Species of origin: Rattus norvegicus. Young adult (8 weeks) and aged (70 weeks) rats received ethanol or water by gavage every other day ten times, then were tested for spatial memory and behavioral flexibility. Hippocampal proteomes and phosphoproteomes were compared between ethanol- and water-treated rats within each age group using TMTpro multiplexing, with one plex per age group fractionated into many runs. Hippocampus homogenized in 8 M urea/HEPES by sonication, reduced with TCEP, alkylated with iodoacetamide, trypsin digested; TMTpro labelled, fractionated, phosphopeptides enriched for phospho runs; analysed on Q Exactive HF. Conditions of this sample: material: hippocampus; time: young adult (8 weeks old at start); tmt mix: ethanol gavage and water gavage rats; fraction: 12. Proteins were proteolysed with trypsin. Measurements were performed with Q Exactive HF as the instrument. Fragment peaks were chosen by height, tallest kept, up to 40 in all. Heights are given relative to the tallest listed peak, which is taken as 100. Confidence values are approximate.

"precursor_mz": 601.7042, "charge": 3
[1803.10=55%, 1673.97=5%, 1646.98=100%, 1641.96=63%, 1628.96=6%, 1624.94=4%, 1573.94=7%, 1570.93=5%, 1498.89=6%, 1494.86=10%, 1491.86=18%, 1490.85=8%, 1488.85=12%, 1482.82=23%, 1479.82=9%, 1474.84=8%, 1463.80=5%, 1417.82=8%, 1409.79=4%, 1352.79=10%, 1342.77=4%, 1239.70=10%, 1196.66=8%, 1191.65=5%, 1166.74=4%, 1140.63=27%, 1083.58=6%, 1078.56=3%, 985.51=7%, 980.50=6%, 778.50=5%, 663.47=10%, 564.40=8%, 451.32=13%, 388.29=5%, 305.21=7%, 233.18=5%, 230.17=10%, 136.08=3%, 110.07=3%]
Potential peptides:
  (+304.21)-C(+57.02)K(+304.21)QDVLK(+304.21) (prob. 99%)
Modified residues: a TMTpro tag on the N-terminus, carbamidomethylation on C1, a TMTpro tag on K2 and a TMTpro tag on K7; Molecular formula: C61[13C]21H142N14[15N]6O21S; Precursor mass error: +0.1 ppm; Intensity explained: 28%; Protein's organism: Rattus norvegicus; Neutral mass: 1802.091 Da; Residues whose order the peaks leave open: C1-Q3
Fragment annotation:
305.21  intact tag
451.32  y1
564.40  y2
663.47  y3
778.50  y4
1140.63  b4
1239.70  b5
1352.79  b6
1803.10  parent